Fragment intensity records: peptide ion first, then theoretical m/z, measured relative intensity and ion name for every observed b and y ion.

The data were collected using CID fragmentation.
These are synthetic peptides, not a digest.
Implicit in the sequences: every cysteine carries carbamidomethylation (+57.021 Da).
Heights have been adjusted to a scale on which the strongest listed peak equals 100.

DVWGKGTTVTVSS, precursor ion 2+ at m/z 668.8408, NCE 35
193.082 5 y2
215.103 2 b2
292.150 4 y3
322.164 1 b6²⁺
393.198 36 y4
401.182 7 b3
423.211 1 b8²⁺
440.243 3 y9²⁺
458.203 4 b4
472.745 2 b9²⁺
492.266 7 y5
523.269 12 b10²⁺
561.793 59 y11²⁺
572.803 36 b11²⁺
586.298 14 b5
593.314 13 y6
611.327 2 y12²⁺
616.320 66 b12²⁺
643.320 2 b6
694.362 1 y7
744.367 13 b7
751.383 4 y8
845.415 10 b8
879.478 2 y9
936.500 15 y10
944.484 100 b9
1045.531 21 b10
1122.579 4 y11
1144.600 46 b11
1221.647 1 y12
1231.632 1 b12

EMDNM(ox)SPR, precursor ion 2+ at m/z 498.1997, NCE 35
175.119 19 y1
261.090 5 b2
272.172 70 y2
310.645 10 y5²⁺
359.204 100 y3
368.158 30 y6²⁺
433.678 10 y7²⁺
506.239 21 y4
620.282 42 y5
637.196 4 b5
724.228 6 b6
735.309 34 y6
821.280 3 b7

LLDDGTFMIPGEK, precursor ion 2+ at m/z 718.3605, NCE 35
227.175 3 b2
276.155 1 y2
333.177 3 y3
337.681 1 y6²⁺
342.202 3 b3
411.215 1 y7²⁺
430.230 100 y4
457.229 5 b4
490.250 1 y9²⁺
514.251 1 b5
543.314 18 y5
547.763 1 y10²⁺
605.276 2 y11²⁺
615.298 5 b6
661.818 3 y12²⁺
674.354 18 y6
762.367 7 b7
821.423 24 y7
893.407 16 b8
922.470 7 y8
979.492 14 y9
1006.491 49 b9
1094.519 10 y10
1103.544 1 b10
1160.566 1 b11
1209.546 31 y11
1289.608 2 b12
1322.630 1 y12

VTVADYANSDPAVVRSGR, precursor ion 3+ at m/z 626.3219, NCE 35
175.119 1 y1
201.123 5 b2
232.140 1 y2
238.140 1 y4²⁺
287.675 2 y5²⁺
300.192 3 b3
319.172 1 y3
337.209 1 y6²⁺
371.229 6 b4
421.254 28 y8²⁺
475.274 4 y4
478.767 6 y9²⁺
486.256 21 b5
522.283 14 y10²⁺
574.342 2 y5
579.305 30 y11²⁺
614.823 53 y12²⁺
649.319 10 b6
673.410 1 y6
696.355 42 y13²⁺
720.356 5 b7
744.448 4 y7
753.868 66 y14²⁺
779.897 4 b15²⁺
789.387 55 y15²⁺
823.413 5 b16²⁺
834.399 3 b8
838.921 100 y16²⁺
841.500 11 y8
889.445 16 y17²⁺
921.431 2 b9
956.527 2 y9
1036.458 4 b10
1043.559 1 y10
1303.616 1 b13
1558.786 1 b15

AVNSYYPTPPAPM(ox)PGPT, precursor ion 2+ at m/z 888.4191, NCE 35
274.140 1 y3
285.156 1 b3
371.193 11 y4
372.188 1 b4
518.228 2 y5
535.251 6 b5
615.281 12 y6
686.318 2 y7
698.314 52 b6
783.371 3 y8
795.367 3 b7
880.423 72 y9
896.415 11 b8
981.471 3 y10
993.468 2 b9
1078.524 100 y11
1090.520 1 b10
1161.557 11 b11
1241.587 19 y12
1258.610 1 b12
1404.650 1 y13
1405.646 15 b13
1491.682 1 y14
1502.698 1 b14
1559.720 3 b15

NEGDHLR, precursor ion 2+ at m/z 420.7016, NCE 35
175.119 5 y1
244.093 23 b2
270.648 1 y4²⁺
277.104 1 b5²⁺
288.203 7 y2
299.159 12 y5²⁺
301.114 2 b3
363.680 16 y6²⁺
416.141 1 b4
425.262 10 y3
540.289 8 y4
553.200 3 b5
597.310 100 y5
666.284 4 b6
726.353 2 y6

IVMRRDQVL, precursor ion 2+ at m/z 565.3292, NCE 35
213.160 4 b2
231.170 1 y2
328.705 4 b5²⁺
344.200 1 b3
359.229 2 y3
386.218 75 b6²⁺
393.733 1 y6²⁺
450.248 21 b7²⁺
459.253 11 y7²⁺
474.256 1 y4
499.782 29 b8²⁺
500.301 29 b4
508.787 100 y8²⁺
630.357 5 y5
656.402 2 b5
771.429 6 b6
786.458 1 y6
899.488 1 b7
917.499 1 y7
998.556 1 b8
1016.567 1 y8

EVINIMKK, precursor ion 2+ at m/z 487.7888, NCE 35
147.113 9 y1
229.118 22 b2
260.170 8 y4²⁺
275.208 12 y2
317.191 4 y5²⁺
342.202 4 b3
373.733 36 y6²⁺
406.248 33 y3
414.736 1 b7²⁺
423.267 26 y7²⁺
456.245 7 b4
519.332 17 y4
569.329 9 b5
633.375 60 y5
700.370 9 b6
746.459 100 y6
828.465 13 b7
845.528 1 y7

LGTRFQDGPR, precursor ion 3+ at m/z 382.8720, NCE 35
136.589 1 y2²⁺
165.100 1 y3²⁺
171.113 8 b2
175.119 1 y1
214.634 2 b4²⁺
272.160 4 b3
272.172 4 y2
286.643 2 y5²⁺
288.169 5 b5²⁺
329.193 28 y3
360.177 2 y6²⁺
409.711 1 b7²⁺
428.262 1 b4
438.222 4 b8²⁺
438.228 4 y7²⁺
444.220 27 y4
486.749 1 b9²⁺
517.262 100 y9²⁺
572.279 2 y5
575.330 1 b5
703.389 1 b6
719.347 1 y6
818.416 1 b7
875.437 1 b8
875.448 1 y7

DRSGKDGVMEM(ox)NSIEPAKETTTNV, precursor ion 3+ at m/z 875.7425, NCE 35
272.135 2 b2
333.177 3 y3
359.167 2 b3
408.204 2 b8²⁺
416.189 2 b4
434.225 2 y4
480.753 2 y9²⁺
535.272 3 y5
538.245 5 b10²⁺
544.284 5 b5
545.275 2 y10²⁺
611.763 5 b11²⁺
645.333 4 y12²⁺
659.311 30 b6
664.315 2 y6
668.785 5 b12²⁺
702.354 1 y13²⁺
712.301 15 b13²⁺
716.332 3 b7
768.843 44 b14²⁺
792.410 20 y7
815.401 26 b8
833.364 100 b15²⁺
840.393 19 y15²⁺
881.890 1 b16²⁺
917.409 15 b17²⁺
946.441 5 b9
955.448 3 y17²⁺
960.500 71 y9
981.456 13 b18²⁺
983.958 9 y18²⁺
1041.472 1 y19²⁺
1045.978 14 b19²⁺
1075.484 10 b10
1089.542 33 y10
1096.502 17 b20²⁺
1105.519 3 y20²⁺
1147.025 20 b21²⁺
1197.549 26 b22²⁺
1202.626 14 y11
1222.519 6 b11
1254.571 2 b23²⁺
1289.658 5 y12
1336.562 1 b12
1403.701 2 y13
1423.594 1 b13
1536.678 2 b14
1550.737 2 y14
1665.721 1 b15
1679.779 1 y15
1833.811 1 b17

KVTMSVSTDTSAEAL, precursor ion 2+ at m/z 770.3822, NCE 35
228.171 1 b2
329.218 5 b3
332.182 3 y3
367.199 2 b7²⁺
403.219 3 y4
417.723 1 b8²⁺
460.259 6 b4
475.237 1 b9²⁺
490.251 6 y5
547.291 7 b5
569.276 6 b11²⁺
591.298 8 y6
604.795 8 b12²⁺
646.359 46 b6
669.316 30 b13²⁺
704.835 100 b14²⁺
706.325 26 y7
733.391 12 b7
807.373 5 y8
834.439 10 b8
894.405 29 y9
949.466 13 b9
993.474 4 y10
1050.514 13 b10
1080.505 10 y11
1137.546 7 b11
1208.583 10 b12
1211.546 3 y12
1312.594 9 y13
1337.625 17 b13
1408.662 1 b14
1411.662 5 y14

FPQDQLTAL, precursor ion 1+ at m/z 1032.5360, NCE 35
304.187 1 y3
373.187 6 b3
417.271 1 y4
488.214 27 b4
545.329 6 y5
616.273 26 b5
660.356 4 y6
729.357 69 b6
788.415 6 y7
830.404 36 b7
885.468 14 y8
901.441 100 b8